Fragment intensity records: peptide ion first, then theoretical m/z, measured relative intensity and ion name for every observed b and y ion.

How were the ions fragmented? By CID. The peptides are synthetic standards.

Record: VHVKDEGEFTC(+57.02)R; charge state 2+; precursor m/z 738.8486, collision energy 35
237.135 = 53% [b2]
335.150 = 5% [y2]
336.203 = 59% [b3]
436.197 = 10% [y3]
464.298 = 9% [b4]
571.777 = 5% [b10^2+]
579.325 = 14% [b5]
583.266 = 28% [y4]
620.785 = 51% [y10^2+]
651.793 = 2% [b11^2+]
689.314 = 64% [y11^2+]
708.367 = 30% [b6]
712.308 = 9% [y5]
765.389 = 7% [b7]
769.330 = 38% [y6]
894.432 = 15% [b8]
898.372 = 52% [y7]
1013.399 = 100% [y8]
1041.500 = 7% [b9]
1141.494 = 99% [y9]
1142.548 = 56% [b10]
1240.563 = 88% [y10]
1302.578 = 4% [b11]

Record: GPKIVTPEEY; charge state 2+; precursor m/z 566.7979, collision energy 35
182.081 = 13% [y1]
283.176 = 4% [b3]
311.124 = 7% [y2]
396.261 = 6% [b4]
411.740 = 4% [b8^2+]
440.166 = 3% [y3]
476.261 = 72% [b9^2+]
495.329 = 97% [b5]
537.219 = 91% [y4]
538.287 = 22% [y9^2+]
596.377 = 100% [b6]
638.267 = 85% [y5]
693.429 = 2% [b7]
737.335 = 3% [y6]
822.472 = 34% [b8]
850.419 = 5% [y7]
951.515 = 55% [b9]

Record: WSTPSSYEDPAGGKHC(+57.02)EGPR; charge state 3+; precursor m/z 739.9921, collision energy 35
274.119 = 3% [b2]
329.193 = 4% [y3]
375.166 = 1% [b3]
378.166 = 3% [y6^2+]
499.235 = 4% [y9^2+]
534.754 = 1% [y10^2+]
583.280 = 41% [y11^2+]
618.266 = 3% [y5]
640.794 = 6% [y12^2+]
646.283 = 3% [b6]
705.315 = 17% [y13^2+]
732.326 = 17% [b14^2+]
755.325 = 6% [y6]
786.847 = 8% [y14^2+]
830.363 = 7% [y15^2+]
873.879 = 8% [y16^2+]
880.870 = 3% [b16^2+]
883.420 = 1% [y7]
922.405 = 100% [y17^2+]
938.389 = 1% [b8]
945.392 = 1% [b17^2+]
972.929 = 32% [y18^2+]
973.902 = 15% [b18^2+]
1016.445 = 17% [y19^2+]
1053.416 = 7% [b9]
1165.553 = 3% [y11]

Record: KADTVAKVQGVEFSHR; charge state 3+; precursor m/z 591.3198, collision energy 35
175.119 = 4% [y1]
200.139 = 3% [b2]
273.643 = 3% [y4^2+]
312.178 = 2% [y2]
315.166 = 5% [b3]
357.711 = 1% [b7^2+]
387.698 = 2% [y6^2+]
399.210 = 11% [y3]
407.245 = 3% [b8^2+]
416.214 = 3% [b4]
471.274 = 6% [b9^2+]
480.238 = 6% [y8^2+]
499.785 = 2% [b10^2+]
515.282 = 7% [b5]
529.773 = 14% [y9^2+]
546.278 = 18% [y4]
549.319 = 5% [b11^2+]
613.841 = 4% [b12^2+]
629.339 = 21% [y11^2+]
675.321 = 24% [y5]
678.873 = 16% [y12^2+]
687.375 = 4% [b13^2+]
714.414 = 10% [b7]
729.397 = 39% [y13^2+]
730.891 = 10% [b14^2+]
774.389 = 8% [y6]
786.910 = 64% [y14^2+]
799.420 = 12% [b15^2+]
813.483 = 17% [b8]
822.429 = 100% [y15^2+]
831.411 = 30% [y7]
941.541 = 3% [b9]
959.469 = 11% [y8]
1058.538 = 7% [y9]

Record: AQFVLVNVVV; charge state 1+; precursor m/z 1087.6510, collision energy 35
446.240 = 2% [b4]
529.334 = 1% [y5]
559.324 = 5% [b5]
642.419 = 4% [y6]
658.392 = 18% [b6]
741.487 = 3% [y7]
772.435 = 14% [b7]
871.504 = 100% [b8]
888.555 = 2% [y8]
970.572 = 62% [b9]

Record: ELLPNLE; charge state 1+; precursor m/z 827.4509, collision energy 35
472.240 = 100% [y4]
567.314 = 3% [b5]
585.324 = 15% [y5]
680.398 = 29% [b6]

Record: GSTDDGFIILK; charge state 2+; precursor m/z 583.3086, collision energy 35
260.197 = 35% [y2]
361.135 = 9% [b4]
373.281 = 47% [y3]
476.162 = 21% [b5]
486.365 = 32% [y4]
511.282 = 100% [y9^2+]
533.184 = 3% [b6]
554.798 = 6% [y10^2+]
633.433 = 12% [y5]
680.252 = 15% [b7]
690.455 = 47% [y6]
793.336 = 24% [b8]
805.482 = 41% [y7]
906.420 = 32% [b9]
920.509 = 41% [y8]
1019.504 = 26% [b10]
1021.556 = 18% [y9]

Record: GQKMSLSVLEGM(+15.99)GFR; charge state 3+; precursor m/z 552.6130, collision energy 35
175.119 = 4% [y1]
186.087 = 2% [b2]
263.626 = 2% [y4^2+]
292.136 = 2% [y5^2+]
314.182 = 6% [b3]
322.187 = 10% [y2]
323.173 = 2% [b6^2+]
356.658 = 7% [y6^2+]
366.689 = 1% [b7^2+]
379.209 = 18% [y3]
413.200 = 45% [y7^2+]
416.223 = 20% [b8^2+]
445.223 = 2% [b4]
462.734 = 13% [y8^2+]
472.765 = 45% [b9^2+]
506.250 = 6% [y9^2+]
526.244 = 11% [y4]
532.255 = 5% [b5]
537.287 = 89% [b10^2+]
562.792 = 1% [y10^2+]
565.797 = 3% [b11^2+]
583.266 = 100% [y5]
639.315 = 17% [b12^2+]
645.339 = 7% [b6]
667.826 = 9% [b13^2+]
671.828 = 1% [y12^2+]
712.308 = 75% [y6]
732.371 = 20% [b7]
735.876 = 5% [y13^2+]
741.360 = 31% [b14^2+]
825.392 = 25% [y7]
831.439 = 31% [b8]
924.461 = 2% [y8]
944.523 = 7% [b9]
1073.566 = 3% [b10]

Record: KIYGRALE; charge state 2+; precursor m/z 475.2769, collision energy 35
242.186 = 5% [b2]
401.750 = 14% [b7^2+]
405.250 = 2% [b3]
411.229 = 4% [y7^2+]
545.304 = 12% [y5]
618.372 = 1% [b5]
689.409 = 1% [b6]
708.367 = 100% [y6]
802.493 = 2% [b7]
821.452 = 60% [y7]

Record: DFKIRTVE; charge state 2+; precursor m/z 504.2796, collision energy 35
263.103 = 4% [b2]
373.232 = 35% [y6^2+]
391.198 = 2% [b3]
430.753 = 10% [b7^2+]
446.766 = 100% [y7^2+]
617.362 = 31% [y5]
660.383 = 2% [b5]
745.457 = 12% [y6]
860.499 = 3% [b7]

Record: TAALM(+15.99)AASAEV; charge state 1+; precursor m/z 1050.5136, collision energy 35
504.249 = 2% [b5]
575.286 = 4% [b6]
646.323 = 14% [b7]
694.308 = 4% [y7]
733.355 = 8% [b8]
804.392 = 33% [b9]
807.392 = 5% [y8]
878.429 = 2% [y9]
933.435 = 100% [b10]

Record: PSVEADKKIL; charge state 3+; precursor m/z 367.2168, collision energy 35
132.102 = 8% [y1]
185.092 = 10% [b2]
187.144 = 6% [y3^2+]
245.186 = 5% [y2]
251.192 = 23% [y4^2+]
284.160 = 4% [b3]
308.705 = 5% [y5^2+]
344.224 = 51% [y6^2+]
373.281 = 3% [y3]
408.745 = 8% [y7^2+]
413.203 = 17% [b4]
428.232 = 17% [b8^2+]
458.279 = 36% [y8^2+]
484.240 = 30% [b5]
501.376 = 100% [y4]
599.267 = 16% [b6]
616.403 = 2% [y5]
687.440 = 4% [y6]
727.362 = 2% [b7]
816.483 = 4% [y7]

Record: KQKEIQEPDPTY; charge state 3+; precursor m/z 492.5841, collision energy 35
182.081 = 11% [y1]
548.785 = 5% [b9^2+]
597.312 = 2% [b10^2+]
647.836 = 100% [b11^2+]